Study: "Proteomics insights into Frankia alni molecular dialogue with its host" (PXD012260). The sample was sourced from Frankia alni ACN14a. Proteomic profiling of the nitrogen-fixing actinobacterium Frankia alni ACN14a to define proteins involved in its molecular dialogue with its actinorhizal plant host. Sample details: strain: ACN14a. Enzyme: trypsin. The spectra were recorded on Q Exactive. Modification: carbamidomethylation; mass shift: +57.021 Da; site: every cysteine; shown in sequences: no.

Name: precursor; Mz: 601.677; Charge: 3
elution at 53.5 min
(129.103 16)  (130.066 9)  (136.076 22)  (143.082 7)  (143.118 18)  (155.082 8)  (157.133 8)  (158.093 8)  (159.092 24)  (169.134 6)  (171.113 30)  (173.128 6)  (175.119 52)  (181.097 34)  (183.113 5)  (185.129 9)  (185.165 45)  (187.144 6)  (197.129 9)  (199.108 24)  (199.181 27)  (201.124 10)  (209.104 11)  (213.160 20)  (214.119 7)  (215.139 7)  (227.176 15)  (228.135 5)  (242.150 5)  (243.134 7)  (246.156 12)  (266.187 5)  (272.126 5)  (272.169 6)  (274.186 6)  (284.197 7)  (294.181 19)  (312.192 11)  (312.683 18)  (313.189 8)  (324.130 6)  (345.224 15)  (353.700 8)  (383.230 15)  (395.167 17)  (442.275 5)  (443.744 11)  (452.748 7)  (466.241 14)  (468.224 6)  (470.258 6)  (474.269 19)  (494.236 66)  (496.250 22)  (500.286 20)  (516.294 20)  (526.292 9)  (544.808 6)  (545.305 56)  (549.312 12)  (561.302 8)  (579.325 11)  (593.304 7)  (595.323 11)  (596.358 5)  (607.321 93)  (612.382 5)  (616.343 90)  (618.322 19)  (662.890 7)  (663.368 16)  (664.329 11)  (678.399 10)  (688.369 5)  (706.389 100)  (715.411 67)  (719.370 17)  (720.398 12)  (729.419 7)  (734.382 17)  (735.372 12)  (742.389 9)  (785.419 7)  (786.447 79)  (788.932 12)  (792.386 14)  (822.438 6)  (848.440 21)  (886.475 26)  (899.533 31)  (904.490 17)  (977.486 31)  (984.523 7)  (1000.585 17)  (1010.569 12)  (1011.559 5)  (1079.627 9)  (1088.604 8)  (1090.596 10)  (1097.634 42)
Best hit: HADAVIVPTLAVAAEVAR
P(correct): 0.99
Modifications: none; Chemical formula: C80H135N23O24; Calculated mass: 1802.0050 Da; Protein: Glycosyl transferase (FRAAL1252, Q0RRA7); Protein's organism: Frankia alni; Order taken from the database: H1-A2
Interpreted peaks: 175.119 [y1] | 246.156 [y2] | 345.224 [y3] | 474.269 [y4] | 545.305 [y5] | 616.343 [y6] | 715.411 [y7] | 786.447 [y8] | 899.533 [y9] | 1000.585 [y10] | 1097.634 [y11] | 209.104 [b2] | 324.130 [b3] | 395.167 [b4] | 494.236 [b5] | 607.321 [b6] | 706.389 [b7] | 353.700 [b7(2+)] | 904.490 [b9] | 452.748 [b9(2+)] | 1088.604 [b11] | 544.808 [b11(2+)] | 158.093 [y1-NH3] | 1079.627 [y11-H2O] | 886.475 [b9-H2O] | 443.744 [b9-H2O(2+)] | 500.286 [b10-H2O(2+)] | 466.241 [a5] | 579.325 [a6] | 678.399 [a7] | 143.082 [internal-AA] | 143.118 [internal-AV-CO] | 157.133 [internal-LA-CO] | 169.134 [internal-VP-CO] | 171.113 [internal-AV] | 181.097 [internal-PT-H2O] | 185.129 [internal-LA] | 185.165 [internal-VI-CO] | 187.144 [internal-TL-CO] | 197.129 [internal-VP] | 199.108 [internal-PT] | 213.160 [internal-VI] | 215.139 [internal-TL] | 242.150 [internal-AVA] | 272.126 [internal-AAE] | 284.197 [internal-AVI] | 294.181 [internal-PTL-H2O] | 312.192 [internal-PTL] | 313.189 [internal-AVAA] | 383.230 [internal-PTLA]